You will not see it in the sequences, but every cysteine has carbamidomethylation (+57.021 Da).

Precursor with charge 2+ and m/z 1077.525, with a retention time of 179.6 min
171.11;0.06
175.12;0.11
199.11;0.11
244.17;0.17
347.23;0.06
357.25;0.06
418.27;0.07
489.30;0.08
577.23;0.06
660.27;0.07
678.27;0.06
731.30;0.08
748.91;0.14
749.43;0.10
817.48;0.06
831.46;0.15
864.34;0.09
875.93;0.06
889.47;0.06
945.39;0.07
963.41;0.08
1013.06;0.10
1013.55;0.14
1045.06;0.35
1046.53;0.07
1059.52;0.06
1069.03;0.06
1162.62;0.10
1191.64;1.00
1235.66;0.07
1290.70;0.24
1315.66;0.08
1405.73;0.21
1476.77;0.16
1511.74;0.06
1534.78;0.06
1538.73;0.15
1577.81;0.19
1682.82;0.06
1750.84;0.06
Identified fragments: y(3) +SIK 347.23; y(4) +A 418.27; y(5) +A 489.30; y(9) 817.48; y(12) +PNY 1191.64; y(13) +V 1290.70; y(14) +D 1405.73; y(15) +A 1476.77; y(16) +T 1577.81; b(5) 577.23; b(6) +T 678.27; b(8) +AD 864.34; b(9) +V 963.41; b(6)-H2O 660.27; b(7)-H2O 731.30; b(9)-H2O 945.39; internal GL 171.11
ID: DSTCLTADVPNYSAGLAASIK 0.90
Molecular formula: C91H148N24O34S
Calculated mass: 2153.0310 Da
Explained intensity: 53%
Bond coverage: 9 of 20
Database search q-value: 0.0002
Order not fixed by the main ion series: D1-L5, P10-Y12, S13-L16, S19-K21

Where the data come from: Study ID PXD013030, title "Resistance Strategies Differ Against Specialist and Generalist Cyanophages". The sample was digested using trypsin. Fragmentation was carried out by HCD, with Q Exactive as the instrument.